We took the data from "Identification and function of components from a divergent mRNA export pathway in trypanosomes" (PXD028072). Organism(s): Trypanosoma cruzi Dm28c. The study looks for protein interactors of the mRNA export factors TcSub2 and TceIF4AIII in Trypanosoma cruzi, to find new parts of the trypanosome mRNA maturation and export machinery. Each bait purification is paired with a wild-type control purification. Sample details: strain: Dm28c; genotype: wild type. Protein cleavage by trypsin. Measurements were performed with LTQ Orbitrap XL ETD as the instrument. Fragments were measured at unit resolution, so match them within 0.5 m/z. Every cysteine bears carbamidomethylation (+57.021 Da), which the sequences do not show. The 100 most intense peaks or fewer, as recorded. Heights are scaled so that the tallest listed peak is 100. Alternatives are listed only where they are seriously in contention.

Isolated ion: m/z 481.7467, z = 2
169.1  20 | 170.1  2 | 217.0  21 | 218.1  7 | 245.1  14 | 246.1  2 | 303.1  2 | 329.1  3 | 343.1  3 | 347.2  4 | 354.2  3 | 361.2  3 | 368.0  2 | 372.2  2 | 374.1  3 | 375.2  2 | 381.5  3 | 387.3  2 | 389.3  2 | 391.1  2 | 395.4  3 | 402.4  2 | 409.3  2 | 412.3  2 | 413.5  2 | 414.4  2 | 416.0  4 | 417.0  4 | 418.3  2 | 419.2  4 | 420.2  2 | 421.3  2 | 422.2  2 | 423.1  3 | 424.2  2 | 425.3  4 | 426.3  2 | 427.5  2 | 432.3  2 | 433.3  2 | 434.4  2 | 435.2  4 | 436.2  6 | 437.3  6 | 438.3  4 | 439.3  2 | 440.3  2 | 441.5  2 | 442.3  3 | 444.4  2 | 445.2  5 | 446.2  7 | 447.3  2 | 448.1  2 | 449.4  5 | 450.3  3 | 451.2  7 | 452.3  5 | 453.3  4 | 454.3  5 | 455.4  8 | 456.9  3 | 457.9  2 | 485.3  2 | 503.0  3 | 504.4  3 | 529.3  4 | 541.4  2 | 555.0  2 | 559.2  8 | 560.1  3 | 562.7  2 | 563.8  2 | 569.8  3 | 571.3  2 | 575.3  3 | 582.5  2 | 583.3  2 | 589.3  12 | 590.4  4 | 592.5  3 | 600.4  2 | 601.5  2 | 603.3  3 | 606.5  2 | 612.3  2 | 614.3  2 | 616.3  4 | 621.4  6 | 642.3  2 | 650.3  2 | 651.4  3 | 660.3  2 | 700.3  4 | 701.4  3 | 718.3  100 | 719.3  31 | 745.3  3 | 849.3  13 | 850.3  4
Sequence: LMEELEAK - 0.99
Modified residues: none | Theoretical neutral mass: 961.4790 Da | Explained intensity: 44% | Backbone bonds with an ion: 5 of 7 | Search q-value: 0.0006 | Measured neutral mass: 961.479 Da
Annotation: y3 at 347.2, y5 at 589.3, y6 at 718.3, y7 at 849.3, b2 at 245.1, b3 at 374.1, b5 at 616.3, b6 at 745.3, y6-H2O at 700.3, a2 at 217.0, y5 isotope at 590.4, y6 isotope at 719.3, y7 isotope at 850.3